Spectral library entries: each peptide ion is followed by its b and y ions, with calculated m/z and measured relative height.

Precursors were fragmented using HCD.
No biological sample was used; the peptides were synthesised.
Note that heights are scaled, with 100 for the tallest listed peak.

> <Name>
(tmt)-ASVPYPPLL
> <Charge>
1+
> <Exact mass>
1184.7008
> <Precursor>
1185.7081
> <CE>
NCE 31
mz | Relative | Annotation
439.292 | 100 | y4
747.424 | 75 | b5
487.308 | 74 | b3
388.239 | 31 | b2
584.361 | 14 | b4
699.408 | 8 | y6
301.207 | 6 | b1
342.239 | 6 | y3
1054.613 | 6 | b8
844.477 | 5 | b6
245.186 | 2 | y2
602.355 | 2 | y5
798.476 | 1 | y7
//

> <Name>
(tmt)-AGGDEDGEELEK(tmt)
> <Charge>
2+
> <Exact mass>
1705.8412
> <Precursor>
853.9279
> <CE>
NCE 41
mz | Relative | Annotation
530.277 | 100 | b4
774.347 | 94 | b6
376.276 | 85 | y1
301.207 | 49 | b1
933.509 | 48 | y6
505.318 | 38 | y2
1089.453 | 38 | b9
618.402 | 33 | y3
960.411 | 33 | b8
659.320 | 24 | b5
358.229 | 22 | b2
747.445 | 19 | y4
831.368 | 16 | b7
415.250 | 13 | b3
1202.537 | 11 | b10
1177.579 | 10 | y8
1331.580 | 10 | b11
1048.536 | 9 | y7
1406.648 | 7 | y11
876.488 | 5 | y5
1292.605 | 2 | y9
//

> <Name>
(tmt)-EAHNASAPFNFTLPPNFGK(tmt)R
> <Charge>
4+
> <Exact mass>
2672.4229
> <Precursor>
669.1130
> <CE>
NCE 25
mz | Relative | Annotation
882.493 | 100 | y13++
588.665 | 97 | y13+++
910.458 | 58 | b7
629.877 | 49 | y9++
522.811 | 45 | y7++
455.733 | 40 | b7++
760.433 | 40 | y11++
376.698 | 38 | b5++
703.411 | 30 | y10++
420.214 | 28 | b6++
961.528 | 23 | y15++
341.180 | 21 | b4++
839.421 | 19 | b6
579.353 | 16 | y8++
708.349 | 15 | b11++
833.967 | 15 | y12++
634.815 | 14 | b10++
612.344 | 12 | y14+++
918.012 | 9 | y14++
577.793 | 8 | b9++
504.259 | 6 | b8++
752.389 | 6 | b5
567.309 | 5 | b3
772.413 | 5 | y19+++
1044.615 | 5 | y7
758.873 | 4 | b12++
284.158 | 3 | b3++
912.468 | 3 | b15++
997.047 | 3 | y16++
175.119 | 2 | y1
//

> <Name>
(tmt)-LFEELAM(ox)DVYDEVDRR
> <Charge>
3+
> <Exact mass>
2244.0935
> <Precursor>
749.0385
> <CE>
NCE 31
mz | Relative | Annotation
166.114 | 100 | y2++
337.683 | 57 | y5++
526.262 | 48 | y8++
748.408 | 25 | b4
331.220 | 19 | y2
861.492 | 15 | b5
932.529 | 14 | b6
1194.591 | 12 | b8
273.161 | 10 | y4++
175.119 | 9 | y1
952.448 | 9 | y7
951.931 | 8 | y15++
1914.888 | 8 | b14
343.254 | 6 | b1
619.365 | 6 | b3
1035.998 | 6 | b15++
1571.750 | 6 | b11
583.775 | 5 | y9++
1293.660 | 5 | b9
490.323 | 3 | b2
395.196 | 2 | y6++
476.728 | 2 | y7++
813.875 | 2 | y13++
1079.564 | 2 | b7
1700.793 | 1 | b12
//

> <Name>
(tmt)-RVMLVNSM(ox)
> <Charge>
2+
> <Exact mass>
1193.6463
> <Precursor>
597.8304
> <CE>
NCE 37
mz | Relative | Annotation
166.053 | 100 | y1
471.791 | 83 | b6++
942.576 | 50 | b6
828.533 | 47 | b5
729.464 | 46 | b4
515.307 | 35 | b7++
414.770 | 31 | b5++
253.085 | 30 | y2
365.236 | 23 | b4++
616.380 | 20 | b3
386.271 | 16 | b1
1029.608 | 6 | b7
367.128 | 5 | y3
//

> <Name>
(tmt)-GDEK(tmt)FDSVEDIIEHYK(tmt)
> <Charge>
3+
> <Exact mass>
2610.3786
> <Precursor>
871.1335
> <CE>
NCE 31
mz | Relative | Annotation
790.896 | 100 | b10++
575.811 | 73 | b6++
847.438 | 49 | b11++
968.501 | 45 | b13++
376.276 | 43 | y1
539.339 | 43 | y2
676.398 | 39 | y3
805.441 | 34 | y4
903.980 | 29 | b12++
918.525 | 22 | y5
1037.031 | 19 | b14++
1031.609 | 18 | y6
733.382 | 15 | b9++
338.703 | 14 | y3++
1461.779 | 14 | y10
1105.591 | 13 | y14++
1150.615 | 12 | b6
402.219 | 11 | b2
403.224 | 9 | y4++
516.308 | 9 | y6++
668.861 | 9 | b8++
1146.636 | 8 | y7
1580.784 | 8 | b10
459.766 | 7 | y5++
731.393 | 6 | y10++
1118.562 | 6 | b15++
573.821 | 5 | y7++
619.327 | 5 | b7++
531.261 | 4 | b3
638.343 | 4 | y8++
444.763 | 3 | b4++
518.297 | 3 | b5++
1041.070 | 3 | y13++
1336.715 | 3 | b8
1465.757 | 3 | b9
1693.869 | 3 | b11
1806.953 | 2 | b12
//

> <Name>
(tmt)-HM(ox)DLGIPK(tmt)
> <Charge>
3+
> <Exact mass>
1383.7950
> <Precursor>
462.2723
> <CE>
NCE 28
mz | Relative | Annotation
473.328 | 100 | y2
400.202 | 68 | b5++
237.168 | 50 | y2++
315.149 | 27 | b3++
799.397 | 20 | b5
371.691 | 12 | b4++
376.276 | 11 | y1
643.434 | 5 | y4
912.481 | 5 | b6
629.291 | 4 | b3
367.229 | 3 | b1
257.636 | 2 | b2++
456.744 | 2 | b6++
742.376 | 2 | b4
//

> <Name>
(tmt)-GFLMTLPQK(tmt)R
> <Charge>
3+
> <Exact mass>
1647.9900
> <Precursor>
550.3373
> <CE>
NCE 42
mz | Relative | Annotation
547.344 | 100 | b3
678.385 | 67 | b4
175.119 | 63 | y1
434.260 | 63 | b2
779.432 | 52 | b5
757.488 | 43 | y4
379.248 | 33 | y4++
287.192 | 27 | b1
551.834 | 13 | y7++
608.376 | 13 | y8++
486.314 | 12 | y6++
737.946 | 12 | b9++
892.516 | 12 | b6
971.620 | 12 | y6
1102.660 | 11 | y7
435.790 | 10 | y5++
870.572 | 8 | y5
681.910 | 7 | y9++
266.692 | 5 | y2++
532.377 | 4 | y2
660.435 | 4 | y3
1215.745 | 3 | y8
330.721 | 1 | y3++
//

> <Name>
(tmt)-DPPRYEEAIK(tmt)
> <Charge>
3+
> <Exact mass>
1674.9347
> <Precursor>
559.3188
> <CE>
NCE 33
mz | Relative | Annotation
666.380 | 100 | y9++
345.197 | 57 | b1
376.276 | 6 | y1
558.780 | 5 | b7++
560.397 | 5 | y3
489.360 | 4 | y2
689.440 | 4 | y4
348.206 | 3 | b4++
494.258 | 3 | b6++
569.327 | 2 | y7++
442.250 | 1 | b2
594.298 | 1 | b8++
650.840 | 1 | b9++
981.545 | 1 | y6
//

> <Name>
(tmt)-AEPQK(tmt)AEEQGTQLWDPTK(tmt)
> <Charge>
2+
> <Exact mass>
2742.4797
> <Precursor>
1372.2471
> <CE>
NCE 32
mz | Relative | Annotation
574.376 | 100 | y3
1085.563 | 20 | b15++
1157.626 | 17 | y16++
376.276 | 10 | y1
689.403 | 10 | y4
430.250 | 8 | b2
1341.741 | 6 | b8
875.482 | 5 | y5
1212.699 | 5 | b7
935.010 | 4 | b13++
1012.619 | 4 | b5
1222.147 | 4 | y17++
1469.800 | 4 | b9
988.567 | 3 | y6
1083.656 | 3 | b6
1274.694 | 3 | y9
301.207 | 2 | b1
878.468 | 2 | b12++
1028.049 | 2 | b14++
1116.625 | 2 | y7
1402.753 | 2 | y10
1531.795 | 2 | y11
477.323 | 1 | y2
1184.613 | 1 | b17++
1627.869 | 1 | b11
1755.928 | 1 | b12
1869.012 | 1 | b13
//

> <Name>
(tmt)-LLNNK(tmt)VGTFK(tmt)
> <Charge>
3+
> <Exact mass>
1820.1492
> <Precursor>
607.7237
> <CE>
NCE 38
mz | Relative | Annotation
343.254 | 100 | b1
681.413 | 92 | y4
521.345 | 79 | b5++
739.958 | 67 | y9++
376.276 | 57 | y1
683.416 | 53 | y8++
570.879 | 52 | b6++
456.338 | 41 | b2
780.482 | 37 | y5
523.344 | 32 | y2
570.381 | 29 | b3
626.395 | 27 | y7++
599.390 | 25 | b7++
684.424 | 23 | b4
649.913 | 22 | b8++
624.392 | 21 | y3
569.373 | 20 | y6++
723.448 | 9 | b9++
1041.682 | 3 | b5
1140.750 | 3 | b6
//

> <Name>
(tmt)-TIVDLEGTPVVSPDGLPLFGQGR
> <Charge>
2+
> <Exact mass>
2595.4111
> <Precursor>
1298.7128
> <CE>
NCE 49
mz | Relative | Annotation
331.218 | 100 | b1
658.397 | 93 | b4
444.302 | 48 | b2
944.531 | 30 | y9
543.370 | 18 | b3
175.119 | 14 | y1
774.426 | 12 | y7
771.481 | 11 | b5
900.524 | 9 | b6
417.220 | 8 | y4
564.289 | 7 | y5
957.545 | 6 | b7
232.140 | 5 | y2
360.199 | 3 | y3
1058.593 | 3 | b8
677.373 | 2 | y6
1059.558 | 2 | y10
1156.611 | 2 | y11
887.510 | 1 | y8
1243.643 | 1 | y12
//